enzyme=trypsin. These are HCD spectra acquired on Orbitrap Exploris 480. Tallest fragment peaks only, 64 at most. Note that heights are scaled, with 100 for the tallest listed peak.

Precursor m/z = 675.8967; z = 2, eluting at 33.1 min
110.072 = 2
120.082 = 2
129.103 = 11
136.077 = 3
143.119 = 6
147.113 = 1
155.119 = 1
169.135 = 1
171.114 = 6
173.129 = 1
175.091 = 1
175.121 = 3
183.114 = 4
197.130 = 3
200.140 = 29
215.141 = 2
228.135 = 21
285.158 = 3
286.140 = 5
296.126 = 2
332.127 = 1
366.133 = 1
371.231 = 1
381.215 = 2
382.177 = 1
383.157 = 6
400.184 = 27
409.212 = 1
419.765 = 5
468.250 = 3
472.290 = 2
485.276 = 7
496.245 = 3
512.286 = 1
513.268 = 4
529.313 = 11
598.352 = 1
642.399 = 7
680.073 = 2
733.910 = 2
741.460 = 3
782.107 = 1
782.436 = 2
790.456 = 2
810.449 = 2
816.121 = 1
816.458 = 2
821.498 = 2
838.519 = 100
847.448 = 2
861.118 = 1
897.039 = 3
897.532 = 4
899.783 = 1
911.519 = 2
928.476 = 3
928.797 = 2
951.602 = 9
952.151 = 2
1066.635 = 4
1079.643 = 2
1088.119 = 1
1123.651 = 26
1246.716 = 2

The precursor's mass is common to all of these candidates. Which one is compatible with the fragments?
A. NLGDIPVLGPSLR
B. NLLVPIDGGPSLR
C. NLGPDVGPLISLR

A fits best.

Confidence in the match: 0.99
Peak assignments: 838.519 is y8; 200.140 is a2; 400.184 is b4; 1123.651 is y11; 228.135 is b2; 529.313 is y5; 951.602 is y9; 642.399 is y6; 485.276 is a5; 383.157 is b4-NH3; 171.114 is internal LG; 143.119 is internal LG-CO; 286.140 is internal LGD; 419.765 is y8++; 1066.635 is y10; 513.268 is b5; 741.460 is y7; 175.121 is y1; 496.245 is b5-NH3; 197.130 is internal PV; 285.158 is b3; 472.290 is y4; 821.498 is y8-NH3; 371.231 is y7++; 169.135 is internal PV-CO; 382.177 is b4-H2O; 512.286 is y5-NH3